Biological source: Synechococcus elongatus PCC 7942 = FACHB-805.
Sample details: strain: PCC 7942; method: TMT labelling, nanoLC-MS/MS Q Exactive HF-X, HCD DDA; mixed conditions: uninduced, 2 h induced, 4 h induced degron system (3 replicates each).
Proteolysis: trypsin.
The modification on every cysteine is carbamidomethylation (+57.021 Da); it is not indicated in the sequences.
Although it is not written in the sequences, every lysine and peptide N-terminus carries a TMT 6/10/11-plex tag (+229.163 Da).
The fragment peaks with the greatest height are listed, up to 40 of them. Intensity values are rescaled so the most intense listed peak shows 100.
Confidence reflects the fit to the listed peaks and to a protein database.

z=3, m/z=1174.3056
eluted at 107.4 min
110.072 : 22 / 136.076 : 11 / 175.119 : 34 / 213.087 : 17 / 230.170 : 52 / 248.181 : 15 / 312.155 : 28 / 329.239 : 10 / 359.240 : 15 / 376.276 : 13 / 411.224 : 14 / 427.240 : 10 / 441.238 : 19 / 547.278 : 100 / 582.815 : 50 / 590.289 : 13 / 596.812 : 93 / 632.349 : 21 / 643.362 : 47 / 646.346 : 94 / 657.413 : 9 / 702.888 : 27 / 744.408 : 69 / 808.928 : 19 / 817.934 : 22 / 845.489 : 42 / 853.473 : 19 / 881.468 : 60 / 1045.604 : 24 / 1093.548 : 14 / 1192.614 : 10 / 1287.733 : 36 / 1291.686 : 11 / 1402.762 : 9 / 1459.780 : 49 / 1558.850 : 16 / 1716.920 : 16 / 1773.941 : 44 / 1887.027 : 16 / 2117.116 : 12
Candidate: VAQDTHPDVVITEIGGTVGDIESLPFLEAIR
Confidence: secure, 99%
Runners-up: none
Modifications: only the fixed ones; Elemental formula: C154[13C]4H255N38[15N]O51; Theoretical neutral mass: 3519.8664 Da; Intensity explained: 88%; Cleavages seen: 19 of 30; Precursor neutral mass: 3519.895 Da; Stretches of unproven order: A2-D4, P7-D8, T12-E13, G16-T17, I21-E22, S23-L24, P25-E28, A29-I30
Marked peaks:
  110.072 immonium H
  175.119 y1
  213.087 internal-PD
  230.170 whole tag
  312.155 internal-PDV
  329.239 b1
  359.240 y3
  411.224 internal-PDVV
  441.238 b6^2
  547.278 b8^2
  596.812 b9^2
  643.362 b4
  646.346 b10^2
  702.888 b11^2
  744.408 b5
  808.928 b13-H2O^2
  817.934 b13^2
  845.489 y7
  853.473 a6
  881.468 b6
  1045.604 y9
  1093.548 b8
  1192.614 b9
  1287.733 y11
  1291.686 b10
  1402.762 y12
  1459.780 y13
  1558.850 y14
  1716.920 y16
  1773.941 y17
  1887.027 y18
  2117.116 y20